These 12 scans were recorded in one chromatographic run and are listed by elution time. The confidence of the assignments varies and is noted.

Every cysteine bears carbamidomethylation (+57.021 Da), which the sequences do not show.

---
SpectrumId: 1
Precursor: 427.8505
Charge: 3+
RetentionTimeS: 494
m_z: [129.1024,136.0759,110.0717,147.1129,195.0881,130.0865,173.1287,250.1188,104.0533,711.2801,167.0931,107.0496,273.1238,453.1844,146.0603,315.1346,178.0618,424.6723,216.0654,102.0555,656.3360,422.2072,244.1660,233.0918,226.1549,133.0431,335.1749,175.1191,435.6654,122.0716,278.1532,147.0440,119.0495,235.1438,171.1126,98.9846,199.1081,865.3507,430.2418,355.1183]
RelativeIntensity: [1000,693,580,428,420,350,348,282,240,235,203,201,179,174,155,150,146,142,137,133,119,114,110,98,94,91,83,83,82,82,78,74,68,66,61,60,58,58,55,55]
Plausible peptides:
- NYVGHCESGMK (0.99)
Fragment assignments:
mz,ion
102.06,imm. E
104.05,imm. M
110.07,imm. H
129.10,y1-H2O
130.09,y1-NH3
133.04,imm. C(cam)
136.08,imm. Y
147.11,y1
167.09,internal GH-CO
195.09,internal GH
250.12,a2
278.15,y2
335.17,y3
355.12,internal GHC
422.21,y4
424.67,y7++
453.18,y8++
711.28,y6

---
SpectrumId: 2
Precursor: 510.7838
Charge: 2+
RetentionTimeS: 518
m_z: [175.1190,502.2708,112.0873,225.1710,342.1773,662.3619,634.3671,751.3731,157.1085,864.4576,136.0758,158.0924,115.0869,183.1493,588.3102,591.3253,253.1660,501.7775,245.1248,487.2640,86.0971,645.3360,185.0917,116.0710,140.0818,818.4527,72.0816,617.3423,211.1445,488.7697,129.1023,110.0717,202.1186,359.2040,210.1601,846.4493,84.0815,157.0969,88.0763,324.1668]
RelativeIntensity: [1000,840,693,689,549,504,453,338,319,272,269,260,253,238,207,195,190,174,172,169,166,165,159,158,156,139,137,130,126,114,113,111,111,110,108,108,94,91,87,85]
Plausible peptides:
- RYTLQSPR (0.90)
- RYTLQPSR (0.05)
Two adjacent residues could be the other way round.
Fragment assignments, taking the likeliest candidate:
mz,ion
86.10,imm. L/I
112.09,imm. R-NH3
136.08,imm. Y
157.10,internal SP-CO
157.11,y1-H2O
158.09,y1-NH3
175.12,y1
185.09,internal SP
342.18,y3-NH3
359.20,y3
487.26,y4
501.78,p-H2O++
502.27,p-NH3++
634.37,a5
645.34,b5-NH3
662.36,b5
818.45,a7
846.45,b7
864.46,y7

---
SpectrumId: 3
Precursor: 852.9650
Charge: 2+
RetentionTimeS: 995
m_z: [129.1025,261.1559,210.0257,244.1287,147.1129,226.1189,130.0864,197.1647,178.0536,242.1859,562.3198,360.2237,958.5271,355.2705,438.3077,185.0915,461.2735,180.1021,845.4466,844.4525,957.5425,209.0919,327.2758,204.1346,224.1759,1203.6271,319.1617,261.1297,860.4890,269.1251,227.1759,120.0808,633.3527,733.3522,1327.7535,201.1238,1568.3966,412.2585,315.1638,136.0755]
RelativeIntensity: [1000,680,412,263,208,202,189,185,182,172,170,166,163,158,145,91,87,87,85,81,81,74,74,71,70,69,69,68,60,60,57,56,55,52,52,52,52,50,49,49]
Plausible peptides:
- KLIM(+15.99)N(+0.98)DLLNATTVNK (0.90)
Fragment assignments:
mz,ion
129.10,y1-H2O
130.09,y1-NH3
147.11,y1
201.12,internal TV
224.18,b2-H2O
227.18,internal LI
242.19,b2
244.13,y2-NH3
261.16,y2
315.16,internal TVN
327.28,a3
355.27,b3
360.22,y3
412.26,internal LLNA
438.31,b4-CH4SO
461.27,y4
562.32,y5
633.35,y6
844.45,p-NH3++
845.45,b7
860.49,y8
958.53,b8
1203.63,y11

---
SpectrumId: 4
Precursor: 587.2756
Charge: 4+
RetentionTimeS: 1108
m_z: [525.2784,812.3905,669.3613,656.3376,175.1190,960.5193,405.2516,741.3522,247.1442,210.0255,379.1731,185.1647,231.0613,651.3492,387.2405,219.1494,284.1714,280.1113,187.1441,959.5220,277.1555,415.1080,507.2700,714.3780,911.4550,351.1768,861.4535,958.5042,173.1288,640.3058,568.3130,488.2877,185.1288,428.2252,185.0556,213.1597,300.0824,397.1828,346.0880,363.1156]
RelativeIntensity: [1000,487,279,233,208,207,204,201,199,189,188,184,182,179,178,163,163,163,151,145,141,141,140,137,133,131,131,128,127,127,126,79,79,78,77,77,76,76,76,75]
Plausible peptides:
- KYIYTIDDDCFVATDPSGHK with an M+1 precursor (0.99)
Fragment assignments:
mz,ion
219.15,internal FV-CO
231.06,internal DD
247.14,internal FV
277.16,internal YI
284.17,y2
346.09,internal DDD
379.17,internal PSGH
387.24,b3-H2O
405.25,b3
428.23,y4
507.27,y5-H2O
525.28,y5
568.31,b4
640.31,y6
651.35,b5-H2O
669.36,b5
741.35,y7
812.39,y8
911.46,y9

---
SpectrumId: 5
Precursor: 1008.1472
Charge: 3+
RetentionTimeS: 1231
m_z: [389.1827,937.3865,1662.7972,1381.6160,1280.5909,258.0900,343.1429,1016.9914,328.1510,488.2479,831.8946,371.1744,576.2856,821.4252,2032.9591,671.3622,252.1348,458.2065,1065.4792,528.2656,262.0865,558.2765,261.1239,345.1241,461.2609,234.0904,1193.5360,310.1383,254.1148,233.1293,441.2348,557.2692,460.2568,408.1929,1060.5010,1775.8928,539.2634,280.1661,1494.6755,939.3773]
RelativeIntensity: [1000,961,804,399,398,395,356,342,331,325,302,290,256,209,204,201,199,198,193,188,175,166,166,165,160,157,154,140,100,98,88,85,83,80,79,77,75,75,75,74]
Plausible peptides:
- SMSVGLGLEENELKEGANEDDMHYLLK with an M+1 precursor (0.40)
Fragment assignments:
mz,ion
557.27,b6-H2O
558.28,b6-H2O 13C
831.89,y14++
1065.48,y18-H2O++
1280.59,y22++
1381.62,b25++
1662.80,y14
1775.89,y15

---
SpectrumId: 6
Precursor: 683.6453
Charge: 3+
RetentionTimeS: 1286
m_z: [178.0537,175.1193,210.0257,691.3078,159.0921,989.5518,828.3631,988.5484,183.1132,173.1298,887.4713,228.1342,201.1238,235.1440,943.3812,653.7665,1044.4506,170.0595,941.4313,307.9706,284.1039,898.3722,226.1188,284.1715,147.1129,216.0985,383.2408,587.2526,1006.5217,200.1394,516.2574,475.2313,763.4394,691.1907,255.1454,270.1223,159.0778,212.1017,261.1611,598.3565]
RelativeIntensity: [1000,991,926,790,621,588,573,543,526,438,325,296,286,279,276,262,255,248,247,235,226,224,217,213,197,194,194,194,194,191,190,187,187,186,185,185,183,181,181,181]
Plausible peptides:
- VTQWNLDFTDHSEQGDR with an M+1 precursor (0.99)
Fragment assignments:
mz,ion
159.09,imm. W
173.13,a2
175.12,y1
183.11,b2-H2O
201.12,b2
475.23,y4
587.25,y5-NH3
653.77,y11++
691.31,y6
828.36,y7
943.38,y8
1044.45,y9

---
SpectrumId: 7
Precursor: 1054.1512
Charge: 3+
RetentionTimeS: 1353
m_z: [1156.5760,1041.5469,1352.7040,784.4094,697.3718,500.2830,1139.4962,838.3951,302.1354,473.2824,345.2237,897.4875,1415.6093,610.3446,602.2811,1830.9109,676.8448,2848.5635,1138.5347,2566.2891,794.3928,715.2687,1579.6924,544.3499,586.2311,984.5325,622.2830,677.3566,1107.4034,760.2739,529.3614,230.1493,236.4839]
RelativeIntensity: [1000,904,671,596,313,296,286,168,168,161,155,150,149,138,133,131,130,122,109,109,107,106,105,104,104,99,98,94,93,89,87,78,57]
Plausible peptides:
- SDVSNVVHGDEFEYNDPVDGSISSHQGIR with an M+1 precursor (0.98)
Fragment assignments:
mz,ion
302.14,b3
345.22,y3
473.28,y4
602.28,b6
610.34,y5
676.84,y13++
697.37,y6
784.41,y7
838.40,b8
897.49,y8
984.53,y9
1041.55,y10
1139.50,b11
1156.58,y11
1352.70,y13
1415.61,b13

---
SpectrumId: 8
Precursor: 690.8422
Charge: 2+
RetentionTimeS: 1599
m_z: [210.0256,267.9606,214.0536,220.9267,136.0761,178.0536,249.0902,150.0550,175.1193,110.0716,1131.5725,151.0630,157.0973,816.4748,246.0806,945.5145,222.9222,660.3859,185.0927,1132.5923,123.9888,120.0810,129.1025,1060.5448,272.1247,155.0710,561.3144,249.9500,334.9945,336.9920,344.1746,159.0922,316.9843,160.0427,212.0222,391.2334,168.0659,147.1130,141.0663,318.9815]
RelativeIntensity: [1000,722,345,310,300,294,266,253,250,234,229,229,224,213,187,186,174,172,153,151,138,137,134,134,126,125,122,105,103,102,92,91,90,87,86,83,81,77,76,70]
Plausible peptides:
- TM(+15.99)ADEGVVSLWR with an M+1 precursor (0.90)
Fragment assignments:
mz,ion
159.09,imm. W
175.12,y1
185.09,b2-CH4SO
249.09,b2
344.17,y2-NH3
561.31,y4
660.39,y5
816.47,y7
945.51,y8
1060.54,y9
1131.57,y10

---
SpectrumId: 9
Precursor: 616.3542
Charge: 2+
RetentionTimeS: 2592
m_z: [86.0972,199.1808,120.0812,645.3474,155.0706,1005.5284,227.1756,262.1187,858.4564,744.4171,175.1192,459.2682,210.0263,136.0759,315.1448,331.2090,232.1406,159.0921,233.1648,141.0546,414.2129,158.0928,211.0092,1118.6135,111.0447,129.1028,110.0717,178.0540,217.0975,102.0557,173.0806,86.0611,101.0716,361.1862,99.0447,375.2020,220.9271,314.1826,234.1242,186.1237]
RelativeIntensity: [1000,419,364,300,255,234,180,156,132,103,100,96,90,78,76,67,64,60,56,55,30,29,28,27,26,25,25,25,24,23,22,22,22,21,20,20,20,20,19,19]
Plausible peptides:
- ILFNVWQVGR (0.99)
Fragment assignments:
mz,ion
86.10,imm. L/I
101.07,imm. Q
120.08,imm. F
158.09,y1-NH3
159.09,imm. W
175.12,y1
199.18,a2
227.18,b2
232.14,y2
234.12,internal FN-CO
262.12,internal FN
314.18,y3-NH3
315.14,internal WQ
331.21,y3
361.19,internal FNV
375.20,internal LFN
414.21,internal VWQ
459.27,y4
645.35,y5
744.42,y6
858.46,y7
1005.53,y8
1118.61,y9

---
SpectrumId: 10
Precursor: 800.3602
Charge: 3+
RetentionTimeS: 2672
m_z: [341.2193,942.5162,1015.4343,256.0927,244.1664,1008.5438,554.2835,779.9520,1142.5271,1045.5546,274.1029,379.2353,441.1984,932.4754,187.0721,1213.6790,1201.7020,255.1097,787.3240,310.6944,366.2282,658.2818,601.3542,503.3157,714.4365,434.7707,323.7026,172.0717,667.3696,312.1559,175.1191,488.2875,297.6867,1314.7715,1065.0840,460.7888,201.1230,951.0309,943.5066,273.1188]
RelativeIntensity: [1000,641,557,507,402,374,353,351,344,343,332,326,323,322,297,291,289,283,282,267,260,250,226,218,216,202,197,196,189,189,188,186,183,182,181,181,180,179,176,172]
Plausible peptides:
- GRDVDDELDLQ(+0.98)GNDLEEYFR (0.65)
- GRDVDDELDLQGN(+0.98)DLEEYFR (0.15)
Fragment assignments, taking the likeliest candidate:
mz,ion
175.12,y1
658.28,b6
787.32,b7
1015.43,b9

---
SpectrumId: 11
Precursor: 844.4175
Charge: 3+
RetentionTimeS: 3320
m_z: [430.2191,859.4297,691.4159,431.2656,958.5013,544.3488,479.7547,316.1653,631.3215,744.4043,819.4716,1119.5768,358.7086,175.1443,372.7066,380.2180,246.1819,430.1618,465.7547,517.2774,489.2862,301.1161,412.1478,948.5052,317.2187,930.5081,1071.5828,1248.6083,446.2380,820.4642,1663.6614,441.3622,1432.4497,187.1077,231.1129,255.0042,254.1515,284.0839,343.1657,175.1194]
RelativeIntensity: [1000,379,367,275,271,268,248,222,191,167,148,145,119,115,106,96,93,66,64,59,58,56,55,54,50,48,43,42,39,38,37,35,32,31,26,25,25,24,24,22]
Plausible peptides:
- LQREFSNVYWYSVDADNGVIR (0.45)
Fragment assignments:
mz,ion
175.12,y1
187.11,internal SV
301.12,internal ADN
372.71,y7++
430.22,y8++
479.75,y9++
744.40,y7
859.43,y8
958.50,y9

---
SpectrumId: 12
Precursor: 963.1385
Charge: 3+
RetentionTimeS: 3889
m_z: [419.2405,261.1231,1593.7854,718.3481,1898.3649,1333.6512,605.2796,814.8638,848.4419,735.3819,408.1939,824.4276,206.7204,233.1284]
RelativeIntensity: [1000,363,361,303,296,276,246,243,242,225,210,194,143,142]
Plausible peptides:
- QHIENLLCPSTPYFFNTLYEPFR with an M+1 precursor (0.60)
Fragment assignments:
mz,ion
233.13,internal PY-CO
261.12,internal PY
408.19,internal PYF
419.24,y3
605.28,b5-NH3
718.35,b6-NH3
735.38,b6
824.43,y6
1333.65,y10
1593.79,y12

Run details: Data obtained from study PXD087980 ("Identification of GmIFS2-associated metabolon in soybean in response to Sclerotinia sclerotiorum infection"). The sample derives from Glycine max. Stem protein extract; anti-GFP magnetic bead co-IP; on-bead trypsin digestion; HLB cleanup; Easy-nLC 1000 C18 nano-LC, 150 min gradient; Q Exactive top-10 DDA, m/z 300–2000. Conditions of this sample: strain: Williams 82; material: stem; genotype: GmIFS2-YFP transgenic; treatment: Sclerotinia sclerotiorum infection; extract: anti-GFP co-immunoprecipitation. Proteolytic enzyme: trypsin. The measurements were made on Q Exactive.